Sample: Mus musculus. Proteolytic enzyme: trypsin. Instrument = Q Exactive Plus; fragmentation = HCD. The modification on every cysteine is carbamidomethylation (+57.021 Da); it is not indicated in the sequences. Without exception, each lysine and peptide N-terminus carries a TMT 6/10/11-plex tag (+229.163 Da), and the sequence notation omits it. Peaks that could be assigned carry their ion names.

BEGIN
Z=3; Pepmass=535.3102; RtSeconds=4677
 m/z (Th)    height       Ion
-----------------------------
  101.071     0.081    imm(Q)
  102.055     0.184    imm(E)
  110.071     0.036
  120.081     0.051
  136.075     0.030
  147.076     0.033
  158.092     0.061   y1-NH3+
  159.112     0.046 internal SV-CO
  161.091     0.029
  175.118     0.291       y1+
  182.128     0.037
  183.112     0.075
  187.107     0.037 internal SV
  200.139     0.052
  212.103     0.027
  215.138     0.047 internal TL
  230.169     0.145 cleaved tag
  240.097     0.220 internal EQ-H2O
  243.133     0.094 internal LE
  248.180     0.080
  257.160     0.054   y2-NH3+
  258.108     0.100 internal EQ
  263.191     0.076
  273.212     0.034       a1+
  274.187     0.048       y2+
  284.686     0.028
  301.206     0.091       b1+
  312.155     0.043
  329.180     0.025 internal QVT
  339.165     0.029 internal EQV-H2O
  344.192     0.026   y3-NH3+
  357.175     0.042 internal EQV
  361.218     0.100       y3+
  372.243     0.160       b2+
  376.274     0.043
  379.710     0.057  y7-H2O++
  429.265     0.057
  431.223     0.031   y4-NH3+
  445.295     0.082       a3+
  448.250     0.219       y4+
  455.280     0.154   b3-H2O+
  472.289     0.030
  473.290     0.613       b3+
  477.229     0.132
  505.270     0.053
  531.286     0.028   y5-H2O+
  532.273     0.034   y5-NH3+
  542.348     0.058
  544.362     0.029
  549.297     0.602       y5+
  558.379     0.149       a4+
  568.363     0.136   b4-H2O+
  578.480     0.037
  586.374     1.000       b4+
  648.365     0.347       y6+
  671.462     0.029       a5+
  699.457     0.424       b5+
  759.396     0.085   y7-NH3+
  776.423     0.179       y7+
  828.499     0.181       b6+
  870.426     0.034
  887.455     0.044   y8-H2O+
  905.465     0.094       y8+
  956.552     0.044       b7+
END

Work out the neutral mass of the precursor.
1602.909 Da = 3 × (m/z − 1.00728).

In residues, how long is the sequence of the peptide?
Peptide length = 13 residues.

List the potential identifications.
AATLLEQVTSSVR
Confidence in the match: secure

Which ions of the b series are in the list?
b1, b2, b3, b4, b5, b6 and b7.